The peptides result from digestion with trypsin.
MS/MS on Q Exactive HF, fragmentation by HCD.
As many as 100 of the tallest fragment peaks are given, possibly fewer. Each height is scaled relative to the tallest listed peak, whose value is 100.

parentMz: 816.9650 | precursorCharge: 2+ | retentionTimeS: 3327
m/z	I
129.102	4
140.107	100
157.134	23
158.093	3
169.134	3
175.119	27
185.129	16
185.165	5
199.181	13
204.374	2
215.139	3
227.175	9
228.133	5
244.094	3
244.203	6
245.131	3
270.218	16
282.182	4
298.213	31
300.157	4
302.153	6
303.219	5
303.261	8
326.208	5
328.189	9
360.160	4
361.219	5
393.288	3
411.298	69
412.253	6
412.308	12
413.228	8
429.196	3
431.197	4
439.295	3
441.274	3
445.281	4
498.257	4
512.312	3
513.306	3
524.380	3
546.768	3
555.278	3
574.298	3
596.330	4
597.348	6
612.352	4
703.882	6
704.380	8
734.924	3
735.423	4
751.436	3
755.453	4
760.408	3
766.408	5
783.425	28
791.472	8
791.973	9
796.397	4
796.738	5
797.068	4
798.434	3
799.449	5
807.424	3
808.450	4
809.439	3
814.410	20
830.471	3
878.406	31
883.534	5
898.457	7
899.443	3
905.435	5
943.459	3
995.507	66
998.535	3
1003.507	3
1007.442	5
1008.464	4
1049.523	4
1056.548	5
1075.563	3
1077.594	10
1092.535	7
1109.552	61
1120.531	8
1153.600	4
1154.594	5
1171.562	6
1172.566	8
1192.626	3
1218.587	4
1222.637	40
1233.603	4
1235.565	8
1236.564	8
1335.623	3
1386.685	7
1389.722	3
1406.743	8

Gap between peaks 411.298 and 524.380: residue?
A residue mass of 113.084, that of leucine or isoleucine (L/I), matches the observed gap of 113.082.

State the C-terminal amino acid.
The residue is arginine (R).

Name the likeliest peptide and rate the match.
1. LLK[Propionyl]INPDWK[Propionyl]THR: good

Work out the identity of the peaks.
158.093 = y_1-NH3+, 175.119 = y_1+, 199.181 = a_2+, 227.175 = b_2+, 228.133 = internal-IN, 270.218 = internal-LK[Propionyl]-CO, 298.213 = internal-LK[Propionyl], 393.288 = b_3-H2O+, 411.298 = b_3+, 412.253 = internal-K[Propionyl]IN, 413.228 = y_3+, 498.257 = y_7++, 524.380 = b_4+, 546.768 = y_8-NH3++, 555.278 = y_8++, 597.348 = y_4+, 703.882 = y_10++, 704.380 = y_10++ iso1, 766.408 = y_5-NH3+, 783.425 = y_5+, 808.450 = prec-NH3++, 898.457 = y_6+, 995.507 = y_7+, 1092.535 = y_8-NH3+, 1109.552 = y_8+, 1222.637 = y_9+, 1389.722 = y_10-NH3+, 1406.743 = y_10+

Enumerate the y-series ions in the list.
y1, y3, y4, y5, y6, y7, y8, y9 and y10.

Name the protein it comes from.
Protein-L-histidine N-pros-methyltransferase (METTL9, Q9H1A3), residues 137 to 148.

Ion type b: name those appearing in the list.
b2, b3 and b4.